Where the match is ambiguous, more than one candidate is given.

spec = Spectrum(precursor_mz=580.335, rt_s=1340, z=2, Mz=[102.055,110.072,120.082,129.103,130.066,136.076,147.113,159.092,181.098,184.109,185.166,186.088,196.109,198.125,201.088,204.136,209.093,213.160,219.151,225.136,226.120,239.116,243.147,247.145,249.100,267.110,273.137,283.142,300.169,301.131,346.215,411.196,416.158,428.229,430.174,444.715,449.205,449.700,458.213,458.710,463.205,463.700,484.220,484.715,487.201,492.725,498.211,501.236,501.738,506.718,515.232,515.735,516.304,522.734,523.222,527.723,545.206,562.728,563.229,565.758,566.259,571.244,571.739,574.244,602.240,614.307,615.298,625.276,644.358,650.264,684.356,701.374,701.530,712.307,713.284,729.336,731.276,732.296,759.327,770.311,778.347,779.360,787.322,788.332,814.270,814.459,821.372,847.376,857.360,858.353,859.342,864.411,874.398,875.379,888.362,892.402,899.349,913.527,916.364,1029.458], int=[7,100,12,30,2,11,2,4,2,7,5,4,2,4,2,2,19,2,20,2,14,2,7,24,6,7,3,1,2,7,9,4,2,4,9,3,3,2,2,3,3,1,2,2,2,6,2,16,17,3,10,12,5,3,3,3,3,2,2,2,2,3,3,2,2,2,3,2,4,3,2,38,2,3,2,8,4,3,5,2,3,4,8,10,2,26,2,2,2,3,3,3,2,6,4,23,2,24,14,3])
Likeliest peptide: FVVLGQGQVRG
Reliability: highly likely, 90%
Formula: C52H86N16O14
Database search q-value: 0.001
From protein: Gamma-glutamyl phosphate reductase (proA, A0A4P6HM51)
Protein positions: 409-419
Order not fixed by the main ion series: F1-V2, Q6-G11
Annotated peaks: 701.374: y7+ | 814.459: y8+ | 913.527: y9+ | 247.145: b2+ | 219.151: a2+ | 120.082: Imm-F | 346.215: b3+ | 644.358: y6+

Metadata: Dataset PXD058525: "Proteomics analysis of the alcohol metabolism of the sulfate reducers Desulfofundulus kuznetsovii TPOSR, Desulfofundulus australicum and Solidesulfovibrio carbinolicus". Sample details: material: cells; genotype: wild type; treatment: electron donor: ethanol; dose: 20 mM; medium: sulfate basal medium with cobalt and vitamin B12; time: mid-exponential phase. The digest was prepared with trypsin. Mass spectrometer Orbitrap Exploris 480, fragmentation HCD.